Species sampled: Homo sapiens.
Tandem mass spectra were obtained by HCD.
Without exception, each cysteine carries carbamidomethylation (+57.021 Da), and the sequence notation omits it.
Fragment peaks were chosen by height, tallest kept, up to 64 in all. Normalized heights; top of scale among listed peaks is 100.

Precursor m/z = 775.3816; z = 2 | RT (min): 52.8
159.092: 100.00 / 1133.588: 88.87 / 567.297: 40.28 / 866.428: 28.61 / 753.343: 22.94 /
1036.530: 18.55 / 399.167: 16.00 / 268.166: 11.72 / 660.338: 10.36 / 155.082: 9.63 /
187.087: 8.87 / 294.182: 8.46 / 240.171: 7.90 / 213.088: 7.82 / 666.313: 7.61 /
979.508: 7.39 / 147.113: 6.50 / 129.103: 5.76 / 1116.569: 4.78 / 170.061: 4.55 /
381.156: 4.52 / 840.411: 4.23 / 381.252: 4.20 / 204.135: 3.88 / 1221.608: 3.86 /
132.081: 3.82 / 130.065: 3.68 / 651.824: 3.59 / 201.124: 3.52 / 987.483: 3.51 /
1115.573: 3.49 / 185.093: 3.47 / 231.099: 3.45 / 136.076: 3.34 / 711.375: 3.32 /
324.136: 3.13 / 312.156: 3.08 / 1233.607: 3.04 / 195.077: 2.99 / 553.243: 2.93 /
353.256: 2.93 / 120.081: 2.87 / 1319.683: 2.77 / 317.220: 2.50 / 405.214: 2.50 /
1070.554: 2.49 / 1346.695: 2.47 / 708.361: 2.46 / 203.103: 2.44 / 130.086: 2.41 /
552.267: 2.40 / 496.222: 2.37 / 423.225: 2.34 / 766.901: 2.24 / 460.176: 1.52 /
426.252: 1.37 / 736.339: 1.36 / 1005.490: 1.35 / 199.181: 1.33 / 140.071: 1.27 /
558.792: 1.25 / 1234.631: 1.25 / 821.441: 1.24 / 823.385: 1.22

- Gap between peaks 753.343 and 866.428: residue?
  The peaks are 113.085 apart, matching leucine or isoleucine (L/I) with residue mass 113.084.

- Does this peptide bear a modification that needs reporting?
  None.

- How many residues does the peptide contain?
  Residues: 13.

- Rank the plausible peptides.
  #1 ETWPGILSNEEFK (secure, 99%)

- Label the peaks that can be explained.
  120.081 imm(F)
129.103 y(1)-H2O
130.086 y(1)-NH3
147.113 y(1)
155.082 PG internal
159.092 imm(W)
201.124 LS internal
203.103 a(2)
213.088 b(2)-H2O
231.099 b(2)
268.166 PGI internal
294.182 y(2)
381.252 PGIL internal
399.167 b(3)-H2O
405.214 y(3)-H2O
423.225 y(3)
496.222 b(4)-H2O
552.267 y(4)
553.243 b(5)-H2O
567.297 y(10)++
651.824 y(11)-NH3++
660.338 y(11)++
666.313 y(5)
753.343 y(6)
866.428 y(7)
979.508 y(8)
1036.530 y(9)
1115.573 y(10)-H2O
1116.569 y(10)-NH3
1133.588 y(10)